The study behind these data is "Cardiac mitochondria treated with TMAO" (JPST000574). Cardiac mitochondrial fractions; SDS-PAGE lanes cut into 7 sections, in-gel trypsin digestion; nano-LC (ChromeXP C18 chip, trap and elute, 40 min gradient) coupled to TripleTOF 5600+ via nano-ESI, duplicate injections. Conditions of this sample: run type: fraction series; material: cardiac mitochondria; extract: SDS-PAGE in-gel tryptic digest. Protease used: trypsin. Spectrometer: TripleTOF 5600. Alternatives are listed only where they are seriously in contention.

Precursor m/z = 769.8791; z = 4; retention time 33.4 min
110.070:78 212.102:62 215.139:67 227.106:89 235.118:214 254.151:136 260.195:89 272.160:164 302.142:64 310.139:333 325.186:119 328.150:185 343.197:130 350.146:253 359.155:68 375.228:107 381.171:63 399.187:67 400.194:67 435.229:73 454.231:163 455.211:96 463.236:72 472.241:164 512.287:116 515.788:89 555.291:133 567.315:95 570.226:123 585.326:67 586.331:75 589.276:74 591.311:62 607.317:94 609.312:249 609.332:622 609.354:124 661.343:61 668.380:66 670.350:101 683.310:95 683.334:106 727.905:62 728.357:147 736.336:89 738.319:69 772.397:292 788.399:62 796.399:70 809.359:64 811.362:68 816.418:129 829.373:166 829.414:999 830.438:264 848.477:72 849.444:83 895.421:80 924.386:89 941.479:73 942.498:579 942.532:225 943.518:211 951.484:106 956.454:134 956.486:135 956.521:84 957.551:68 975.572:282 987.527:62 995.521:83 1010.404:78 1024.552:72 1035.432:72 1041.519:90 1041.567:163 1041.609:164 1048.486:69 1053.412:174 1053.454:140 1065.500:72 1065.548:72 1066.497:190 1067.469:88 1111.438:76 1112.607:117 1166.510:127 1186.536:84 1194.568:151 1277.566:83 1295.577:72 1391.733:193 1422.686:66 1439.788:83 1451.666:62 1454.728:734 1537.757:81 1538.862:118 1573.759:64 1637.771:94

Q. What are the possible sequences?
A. LGTAEIEDAM[Oxidation]ADHPAVPETAVIGYPHDIK
Probability correct: 0.98
Runners-up: none

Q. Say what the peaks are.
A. 829.41 = y7, 609.33 = y5, 942.50 = y8, 310.14 = internal-PET-H2O, 772.40 = y6, 350.15 = internal-DHP, 328.15 = internal-PET, 472.24 = b5, 272.16 = b3, 454.23 = b5-H2O, 1041.57 = y9, 254.15 = b3-H2O, 343.20 = b4, 325.19 = b4-H2O, 1112.61 = y10, 512.29 = y4, 375.23 = y3, 567.32 = b6-H2O, 1637.77 = b16, 260.20 = y2, 110.07 = imm. H, 463.24 = y8-NH3^2+, 1024.55 = y9-NH3, 359.16 = internal-GTAE, 585.33 = b6, 399.19 = internal-PETA

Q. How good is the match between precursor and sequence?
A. Theory gives m/z 769.8788; the error is then +0.4 ppm.

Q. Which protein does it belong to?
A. Acetyl-coenzyme A synthetase 2-like, mitochondrial (Acss1, Q99NB1), residues 553 to 581.